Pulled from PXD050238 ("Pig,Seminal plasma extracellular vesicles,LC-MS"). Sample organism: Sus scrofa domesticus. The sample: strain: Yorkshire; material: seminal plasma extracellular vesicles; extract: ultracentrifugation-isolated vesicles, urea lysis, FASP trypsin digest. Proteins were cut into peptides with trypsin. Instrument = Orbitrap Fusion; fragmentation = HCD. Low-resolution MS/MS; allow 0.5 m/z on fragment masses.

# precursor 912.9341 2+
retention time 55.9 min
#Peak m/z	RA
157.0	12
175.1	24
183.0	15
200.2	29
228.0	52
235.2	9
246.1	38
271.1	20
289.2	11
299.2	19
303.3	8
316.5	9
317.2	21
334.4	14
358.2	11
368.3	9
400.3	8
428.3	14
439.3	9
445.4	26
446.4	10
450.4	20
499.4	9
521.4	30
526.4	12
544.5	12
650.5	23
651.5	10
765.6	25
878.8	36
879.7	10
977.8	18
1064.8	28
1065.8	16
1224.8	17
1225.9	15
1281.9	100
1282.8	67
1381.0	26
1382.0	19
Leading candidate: SSAAQVGC[Carbamidomethyl]SVLDEAFQR
Estimated confidence: 0.99
Modifications: carbamidomethylation on C8 | Explained intensity: 75% | Backbone bonds with an ion: 13 of 16 | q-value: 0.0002 | Residues the ladder does not order: S1-A3, Q16-R17
Annotated peaks: [(303.3, "y(2)"), (450.4, "y(3)"), (521.4, "y(4)"), (650.5, "y(5)"), (765.6, "y(6)"), (878.8, "y(7)"), (977.8, "y(8)"), (1064.8, "y(9)"), (1224.8, "y(10)"), (1281.9, "y(11)"), (1381.0, "y(12)"), (246.1, "b(3)"), (317.2, "b(4)"), (445.4, "b(5)"), (544.5, "b(6)"), (299.2, "b(4)-H2O"), (428.3, "b(5)-NH3"), (526.4, "b(6)-H2O"), (175.1, "b(2) or y(1)"), (446.4, "b(5) isotope"), (651.5, "y(5) isotope"), (879.7, "y(7) isotope"), (1065.8, "y(9) isotope"), (1225.9, "y(10) isotope"), (1282.8, "y(11) isotope"), (1382.0, "y(12) isotope")]